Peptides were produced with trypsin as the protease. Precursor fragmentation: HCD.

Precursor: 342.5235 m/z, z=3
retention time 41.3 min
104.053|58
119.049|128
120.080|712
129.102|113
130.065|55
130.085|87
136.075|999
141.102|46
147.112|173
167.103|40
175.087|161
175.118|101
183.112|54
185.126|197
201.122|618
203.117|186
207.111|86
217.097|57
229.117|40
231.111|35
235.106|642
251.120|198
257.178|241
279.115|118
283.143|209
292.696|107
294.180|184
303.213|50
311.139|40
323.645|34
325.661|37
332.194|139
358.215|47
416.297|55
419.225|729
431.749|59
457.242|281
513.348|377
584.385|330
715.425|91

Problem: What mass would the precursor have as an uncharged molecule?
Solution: First m/z − 1.00728, then × 3: 1024.549 Da.

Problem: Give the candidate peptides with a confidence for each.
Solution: YFMAPLKR
Conf.: 0.99
Other contenders: none

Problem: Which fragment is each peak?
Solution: Imm-M (104.053), Imm-F (120.080), Imm-Y (136.075), y1 (175.118), internal FM-28 (251.120), y4(2+) (257.178), internal FM (279.115), a2 (283.143), y5(2+) (292.696), y2 (303.213), b2 (311.139), y6(2+) (358.215), y3 (416.297), y7(2+) (431.749), y4 (513.348), y5 (584.385), y6 (715.425)

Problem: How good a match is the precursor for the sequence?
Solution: The calculated m/z is 342.5249, so the error is -4.0 ppm.

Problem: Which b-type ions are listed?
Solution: b2.

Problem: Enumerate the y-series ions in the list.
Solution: y1, y2, y3, y4, y5, y6 and y7.